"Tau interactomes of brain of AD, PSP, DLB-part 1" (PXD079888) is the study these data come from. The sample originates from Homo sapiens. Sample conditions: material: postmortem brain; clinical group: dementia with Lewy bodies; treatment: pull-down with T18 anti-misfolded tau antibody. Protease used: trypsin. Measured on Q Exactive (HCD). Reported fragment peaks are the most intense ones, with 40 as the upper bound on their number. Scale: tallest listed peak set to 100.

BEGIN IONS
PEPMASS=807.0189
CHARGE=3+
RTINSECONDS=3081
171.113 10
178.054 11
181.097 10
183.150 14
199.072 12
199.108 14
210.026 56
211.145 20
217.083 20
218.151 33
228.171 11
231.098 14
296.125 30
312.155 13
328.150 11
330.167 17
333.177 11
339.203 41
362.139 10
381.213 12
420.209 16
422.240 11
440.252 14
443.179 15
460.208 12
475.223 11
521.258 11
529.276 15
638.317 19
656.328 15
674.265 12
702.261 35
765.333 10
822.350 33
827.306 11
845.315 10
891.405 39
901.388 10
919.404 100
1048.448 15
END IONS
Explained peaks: 919.404 (y9), 339.203 (int. PLQ), 218.151 (y2), 822.350 (y8), 296.125 (b3-H2O), 211.145 (int. PL), 217.083 (b2), 638.317 (b6-H2O), 420.209 (y4), 1048.448 (y10), 656.328 (b6), 443.179 (int. PTED), 199.108 (int. TP), 231.098 (int. TE), 183.150 (int. PL-CO), 440.252 (int. PLQT), 199.072 (b2-H2O), 460.208 (y9^2), 333.177 (y3), 328.150 (int. PTE), 521.258 (y5), 765.333 (y7), 171.113 (int. TP-CO), 901.388 (y9-H2O), 181.097 (int. TP-H2O)
Putative peptide: ESPLQTPTEDGSEEPGS[Formyl]ETSDAK [very weak, 35%]; else another sequence or form [moderate, 65%]